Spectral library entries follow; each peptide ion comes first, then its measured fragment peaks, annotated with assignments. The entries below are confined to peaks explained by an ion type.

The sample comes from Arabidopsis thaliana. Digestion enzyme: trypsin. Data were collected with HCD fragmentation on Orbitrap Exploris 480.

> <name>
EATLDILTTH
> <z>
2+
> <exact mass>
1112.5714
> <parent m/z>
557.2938
│ peak_mz │ RA │ assignment │
│ 156.077 │ 999 │ y1 │
│ 173.093 │ 598 │ a2 │
│ 183.077 │ 261 │ b2-H2O │
│ 187.145 │ 388 │ internal TL-CO │
│ 201.088 │ 388 │ b2 │
│ 201.124 │ 144 │ internal LD-CO │
│ 215.140 │ 157 │ internal TL │
│ 229.119 │ 184 │ internal LD │
│ 239.114 │ 139 │ y2-H2O │
│ 257.125 │ 495 │ y2 │
│ 284.125 │ 292 │ b3-H2O │
│ 330.167 │ 308 │ internal TLD │
│ 358.173 │ 540 │ y3 │
│ 471.258 │ 435 │ y4 │
│ 512.236 │ 148 │ b5-H2O │
│ 584.342 │ 344 │ y5 │
│ 699.369 │ 724 │ y6 │
│ 812.452 │ 234 │ y7 │
│ 913.499 │ 158 │ y8 │
Confidence in the match: high

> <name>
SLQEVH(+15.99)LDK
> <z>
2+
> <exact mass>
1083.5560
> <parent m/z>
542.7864
│ peak_mz │ RA │ assignment │
│ 129.103 │ 105 │ y1-H2O │
│ 130.087 │ 37 │ y1-NH3 │
│ 147.113 │ 74 │ y1 │
│ 173.129 │ 999 │ a2 │
│ 201.124 │ 159 │ b2 │
│ 242.150 │ 27 │ internal LQ │
│ 258.109 │ 51 │ internal QE │
│ 262.140 │ 60 │ y2 │
│ 329.183 │ 37 │ b3 │
│ 375.225 │ 70 │ y3 │
│ 433.723 │ 306 │ y7-H2O²⁺ │
│ 442.728 │ 26 │ y7²⁺ │
│ 481.241 │ 28 │ internal VH(+15.99)LD │
│ 511.252 │ 77 │ y4-NH3 │
│ 528.279 │ 141 │ y4 │
│ 627.348 │ 215 │ y5 │
│ 738.383 │ 160 │ y6-H2O │
│ 756.391 │ 255 │ y6 │
│ 866.439 │ 139 │ y7-H2O │
│ 867.424 │ 377 │ y7-NH3 │
│ 884.450 │ 127 │ y7 │
Confidence in the match: fairly high